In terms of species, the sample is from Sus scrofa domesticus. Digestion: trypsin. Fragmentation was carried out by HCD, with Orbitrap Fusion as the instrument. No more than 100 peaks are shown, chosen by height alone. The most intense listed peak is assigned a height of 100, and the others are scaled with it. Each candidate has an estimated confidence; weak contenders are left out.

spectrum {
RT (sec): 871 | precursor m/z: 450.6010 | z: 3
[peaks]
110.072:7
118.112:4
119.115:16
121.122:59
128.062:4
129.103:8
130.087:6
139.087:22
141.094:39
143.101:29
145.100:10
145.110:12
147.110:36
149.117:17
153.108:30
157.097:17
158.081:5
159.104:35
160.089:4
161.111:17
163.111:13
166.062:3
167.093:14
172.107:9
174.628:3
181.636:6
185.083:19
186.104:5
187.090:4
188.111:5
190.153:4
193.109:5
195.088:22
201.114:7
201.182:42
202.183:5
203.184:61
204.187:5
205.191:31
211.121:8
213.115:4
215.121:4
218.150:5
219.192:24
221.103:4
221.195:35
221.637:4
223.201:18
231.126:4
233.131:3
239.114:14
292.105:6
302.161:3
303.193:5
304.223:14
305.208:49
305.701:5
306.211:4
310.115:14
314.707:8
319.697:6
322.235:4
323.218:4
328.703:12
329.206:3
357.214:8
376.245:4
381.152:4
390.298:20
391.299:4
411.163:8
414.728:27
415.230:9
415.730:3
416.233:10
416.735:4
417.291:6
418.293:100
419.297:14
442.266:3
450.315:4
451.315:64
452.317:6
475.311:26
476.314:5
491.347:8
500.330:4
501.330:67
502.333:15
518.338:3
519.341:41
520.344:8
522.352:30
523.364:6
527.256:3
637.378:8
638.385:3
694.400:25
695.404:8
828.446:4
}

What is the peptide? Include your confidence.
#1 [iTRAQ8plex]-ITHGDAK[iTRAQ8plex] (confidence 95%)

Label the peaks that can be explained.
522.352	y2
637.378	y3
694.400	y4
416.233	y5²⁺
418.293	b1
519.341	b2
328.703	b3²⁺
357.214	b4²⁺
828.446	b5
414.728	b5²⁺
501.330	b2-H2O
319.697	b3-H2O²⁺
390.298	a1
491.347	a2
310.115	int(HGD)
381.152	int(HGDA)
411.163	int(THGD)
110.072	immonium H
118.112	reporter ion
119.115	reporter ion
121.122	reporter ion
329.206	b3²⁺ iso1
391.299	a1 iso1
415.230	b5²⁺ iso1
415.730	b5²⁺ iso2
416.735	y5²⁺ iso1
419.297	b1 iso1
502.333	b2-H2O iso1
520.344	b2 iso1
638.385	y3 iso1
695.404	y4 iso1